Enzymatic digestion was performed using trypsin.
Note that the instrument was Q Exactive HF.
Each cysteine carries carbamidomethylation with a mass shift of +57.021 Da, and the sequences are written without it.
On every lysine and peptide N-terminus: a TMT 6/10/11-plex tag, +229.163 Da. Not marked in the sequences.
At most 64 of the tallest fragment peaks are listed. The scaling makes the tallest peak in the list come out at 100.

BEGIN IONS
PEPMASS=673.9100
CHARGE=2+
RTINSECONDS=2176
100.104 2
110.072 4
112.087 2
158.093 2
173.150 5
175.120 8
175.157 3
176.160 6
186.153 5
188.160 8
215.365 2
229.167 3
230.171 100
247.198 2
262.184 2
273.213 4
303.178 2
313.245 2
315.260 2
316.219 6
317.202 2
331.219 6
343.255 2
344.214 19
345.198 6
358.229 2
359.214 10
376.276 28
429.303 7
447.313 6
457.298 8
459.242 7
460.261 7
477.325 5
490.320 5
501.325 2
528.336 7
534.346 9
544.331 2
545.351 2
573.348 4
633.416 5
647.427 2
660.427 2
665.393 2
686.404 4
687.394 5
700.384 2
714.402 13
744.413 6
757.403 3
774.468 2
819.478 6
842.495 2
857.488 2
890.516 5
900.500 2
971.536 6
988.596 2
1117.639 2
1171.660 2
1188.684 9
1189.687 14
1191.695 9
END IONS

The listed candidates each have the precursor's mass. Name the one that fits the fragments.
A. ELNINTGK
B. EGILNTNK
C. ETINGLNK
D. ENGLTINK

Which one? C, ETINGLNK. How many b and y ions match? 5 for A, 6 for B, 12 for C and 7 for D.

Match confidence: 99%
Matched peaks: 376.28: y1+, 490.32: y2+, 660.43: y4+, 774.47: y5+, 988.60: y7+, 359.21: b1+, 460.26: b2+, 573.35: b3+, 687.39: b4+, 744.41: b5+, 857.49: b6+, 971.54: b7+, 331.22: a1+, 545.35: a3+, 665.39: p-NH3++, 230.17: cleaved tag